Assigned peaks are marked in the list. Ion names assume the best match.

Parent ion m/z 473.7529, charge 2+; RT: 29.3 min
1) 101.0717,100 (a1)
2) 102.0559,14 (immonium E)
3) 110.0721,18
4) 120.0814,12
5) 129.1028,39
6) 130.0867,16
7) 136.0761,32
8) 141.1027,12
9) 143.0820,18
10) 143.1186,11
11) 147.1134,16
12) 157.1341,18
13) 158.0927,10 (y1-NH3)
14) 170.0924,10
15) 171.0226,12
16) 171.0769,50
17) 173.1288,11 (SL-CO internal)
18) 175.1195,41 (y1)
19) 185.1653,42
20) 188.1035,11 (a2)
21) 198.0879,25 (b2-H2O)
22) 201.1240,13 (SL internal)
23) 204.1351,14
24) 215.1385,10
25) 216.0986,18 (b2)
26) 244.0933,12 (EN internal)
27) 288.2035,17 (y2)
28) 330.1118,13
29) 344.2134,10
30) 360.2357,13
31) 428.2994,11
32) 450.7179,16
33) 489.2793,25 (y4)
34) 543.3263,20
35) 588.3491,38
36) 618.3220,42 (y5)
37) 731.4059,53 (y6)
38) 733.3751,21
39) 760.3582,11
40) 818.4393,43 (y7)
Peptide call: [Carbamidomethyl]-ASLENSLR
Posterior probability: 85%
Not ruled out: nothing close
Modifications: carbamidomethylation on the N-terminus
Elemental formula: C38H67N13O15
Theoretical neutral mass: 945.4880 Da
Intensity explained: 47%
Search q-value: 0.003
Observed mass: 945.491 Da

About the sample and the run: Experimental condition: organism: Homo sapiens; hepatitis C virus; strain: Huh7.5; material: cell lysate streptavidin pull-down; extract: biotinylated proteins, streptavidin enrichment, in-gel trypsin digest. The proteins had been digested by trypsin. Mass spectrometer: Q Exactive. Fragmentation method: HCD.